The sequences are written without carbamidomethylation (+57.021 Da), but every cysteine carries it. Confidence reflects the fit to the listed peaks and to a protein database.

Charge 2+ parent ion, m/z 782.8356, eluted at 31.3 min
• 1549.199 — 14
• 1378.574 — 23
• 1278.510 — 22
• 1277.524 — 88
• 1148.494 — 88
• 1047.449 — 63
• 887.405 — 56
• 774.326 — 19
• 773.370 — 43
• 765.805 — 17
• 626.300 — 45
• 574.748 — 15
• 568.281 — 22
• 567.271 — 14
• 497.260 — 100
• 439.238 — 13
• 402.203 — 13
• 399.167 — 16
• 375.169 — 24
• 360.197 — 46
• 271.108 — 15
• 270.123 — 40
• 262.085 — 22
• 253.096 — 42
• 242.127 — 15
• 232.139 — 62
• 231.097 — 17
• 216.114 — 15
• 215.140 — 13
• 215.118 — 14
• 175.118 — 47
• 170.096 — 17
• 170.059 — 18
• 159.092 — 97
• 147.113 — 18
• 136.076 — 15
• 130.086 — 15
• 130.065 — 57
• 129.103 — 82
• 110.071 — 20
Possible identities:
- WTETCNFEHQGR - 99%
PTMs: only the fixed ones
Elemental formula: C66H93N21O22S
Monoisotopic mass: 1563.6525 Da
Mass error: +2.7 ppm
Intensity explained: 66%
Cleavages seen: 11 of 11
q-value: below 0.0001
Protein match: SCP domain-containing protein (DPMN_187403, A0A9D4DN97)
Position in protein: 66-77
Taxon: Dreissena polymorpha
Precursor neutral mass: 1563.657 Da
Order taken from the database: none
What each peak is: 110.071: imm H, 159.092: imm W, 175.118: y1+, 231.097: int. TE, 232.139: y2+, 262.085: int. TC, 270.123: b2-H2O+, 360.197: y3+, 399.167: b3-H2O+, 497.260: y4+, 574.748: y9++, 626.300: y5+, 773.370: y6+, 774.326: prec-NH3++, 887.405: y7+, 1047.449: y8+, 1148.494: y9+, 1277.524: y10+, 1378.574: y11+

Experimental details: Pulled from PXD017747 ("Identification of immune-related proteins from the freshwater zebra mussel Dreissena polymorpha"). The sample was taken from Dreissena polymorpha. Protease for the digest: trypsin. Acquisition was done on Q Exactive HF.